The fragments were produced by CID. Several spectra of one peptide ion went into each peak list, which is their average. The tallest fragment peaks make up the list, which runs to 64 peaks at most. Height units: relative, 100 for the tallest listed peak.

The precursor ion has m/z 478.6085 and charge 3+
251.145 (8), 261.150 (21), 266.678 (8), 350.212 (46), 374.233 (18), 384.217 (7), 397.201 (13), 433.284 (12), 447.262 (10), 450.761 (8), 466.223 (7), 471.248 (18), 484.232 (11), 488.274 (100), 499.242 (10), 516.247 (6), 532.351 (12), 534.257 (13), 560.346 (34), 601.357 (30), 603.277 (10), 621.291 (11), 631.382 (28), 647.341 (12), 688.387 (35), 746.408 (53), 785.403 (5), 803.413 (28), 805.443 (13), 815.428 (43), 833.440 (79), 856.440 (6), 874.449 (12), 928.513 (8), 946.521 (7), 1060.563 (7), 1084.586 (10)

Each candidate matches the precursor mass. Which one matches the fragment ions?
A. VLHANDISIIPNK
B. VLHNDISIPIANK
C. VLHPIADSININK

Answer: C (VLHPIADSININK).

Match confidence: 0.99
Explained peaks:
- 251.145: LH internal
- 261.150: y2
- 350.212: b3
- 374.233: y3
- 397.201: PIAD internal
- 447.262: b4
- 471.248: y4-NH3
- 484.232: PIADS internal
- 488.274: y4
- 532.351: a5
- 560.346: b5
- 601.357: y5
- 631.382: b6
- 688.387: y6
- 746.408: b7
- 785.403: y7-H2O
- 803.413: y7
- 805.443: a8
- 815.428: b8-H2O
- 833.440: b8
- 856.440: y8-H2O
- 874.449: y8
- 928.513: b9-H2O
- 946.521: b9
- 1060.563: b10
- 1084.586: y10